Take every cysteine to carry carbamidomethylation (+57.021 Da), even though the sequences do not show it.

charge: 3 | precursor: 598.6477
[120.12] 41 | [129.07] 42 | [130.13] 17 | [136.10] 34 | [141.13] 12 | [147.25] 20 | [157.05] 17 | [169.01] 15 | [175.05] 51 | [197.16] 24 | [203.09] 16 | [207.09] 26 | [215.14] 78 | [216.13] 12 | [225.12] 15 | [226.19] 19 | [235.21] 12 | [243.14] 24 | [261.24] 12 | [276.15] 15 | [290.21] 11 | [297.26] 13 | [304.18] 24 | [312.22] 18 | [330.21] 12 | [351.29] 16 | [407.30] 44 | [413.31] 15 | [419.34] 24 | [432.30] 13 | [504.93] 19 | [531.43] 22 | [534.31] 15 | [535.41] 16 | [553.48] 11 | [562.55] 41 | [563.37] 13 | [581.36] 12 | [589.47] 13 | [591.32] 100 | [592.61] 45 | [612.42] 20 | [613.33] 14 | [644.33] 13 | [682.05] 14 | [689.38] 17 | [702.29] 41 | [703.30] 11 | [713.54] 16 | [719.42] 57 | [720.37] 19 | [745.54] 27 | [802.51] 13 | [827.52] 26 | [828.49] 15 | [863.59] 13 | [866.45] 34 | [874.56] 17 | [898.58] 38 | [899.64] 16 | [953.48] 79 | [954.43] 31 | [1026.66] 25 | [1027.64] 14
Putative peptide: SDTQKEIENTIKPYK - 99%
Theoretical neutral mass: 1792.9207 Da
Precursor error: +0.3 ppm
Matched intensity: 25%
Bonds covered: 9 of 14
Protein match: Protein HflK (hflK, P57631)
Fragment assignments:
y1+	147.25
y3+	407.30
y4+	535.41
y7+	863.59
y9++	553.48
y11++	682.05
b2+	203.09
b3+	304.18
b6+	689.38
b7+	802.51
y1-H2O+	129.07
a2+	175.05
a3+	276.15
b4+ or y7++	432.30
prec-H2O+++	592.61
imm(Y)	136.10

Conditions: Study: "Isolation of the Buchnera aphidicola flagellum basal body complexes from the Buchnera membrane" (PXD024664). Sampled organism(s): Buchnera aphidicola str. APS (Acyrthosiphon pisum). Proteolysis: trypsin. What were the spectra measured on? Orbitrap Fusion. MS2 resolution: low (0.5 m/z tolerance).